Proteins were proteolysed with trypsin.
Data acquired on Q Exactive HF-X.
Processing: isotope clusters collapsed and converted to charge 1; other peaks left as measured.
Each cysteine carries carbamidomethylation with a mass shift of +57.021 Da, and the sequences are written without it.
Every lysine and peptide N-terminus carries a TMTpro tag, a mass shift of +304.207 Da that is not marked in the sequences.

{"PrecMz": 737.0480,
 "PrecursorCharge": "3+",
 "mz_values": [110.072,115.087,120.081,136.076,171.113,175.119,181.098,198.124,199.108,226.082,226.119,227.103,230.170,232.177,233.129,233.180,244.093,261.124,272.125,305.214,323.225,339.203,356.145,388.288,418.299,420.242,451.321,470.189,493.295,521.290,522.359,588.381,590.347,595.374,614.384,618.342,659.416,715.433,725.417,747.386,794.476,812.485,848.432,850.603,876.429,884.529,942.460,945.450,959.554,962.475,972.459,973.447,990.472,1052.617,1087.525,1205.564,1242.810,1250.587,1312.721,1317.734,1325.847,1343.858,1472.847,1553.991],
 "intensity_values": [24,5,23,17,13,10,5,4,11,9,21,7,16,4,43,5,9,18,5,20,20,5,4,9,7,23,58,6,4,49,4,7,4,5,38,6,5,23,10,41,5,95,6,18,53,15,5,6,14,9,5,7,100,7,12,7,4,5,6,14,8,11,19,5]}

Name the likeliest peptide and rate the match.
DTPEENPYFPTYK (secure)

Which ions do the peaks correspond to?
immonium F at 120.081; immonium Y at 136.076; internal-TP-28 at 171.113; internal-TP-18 at 181.098; internal-TP at 199.108; internal-EN-18 at 226.082; internal-PE at 227.103; internal-PY-28 at 233.129; internal-EN at 244.093; internal-PY at 261.124; tag ion at 305.214; internal-PEE at 356.145; b1 at 420.242; y1 at 451.321; internal-PEEN at 470.189; a2 at 493.295; b2 at 521.290; a3 at 590.347; y2 at 614.384; b3 at 618.342; y3 at 715.433; b4 at 747.386; y4-18 at 794.476; y4 at 812.485; a5 at 848.432; b5 at 876.429; y5 at 959.554; a6 at 962.475; b6-18 at 972.459; b6-17 at 973.447; b6 at 990.472; b7 at 1087.525; b8 at 1250.587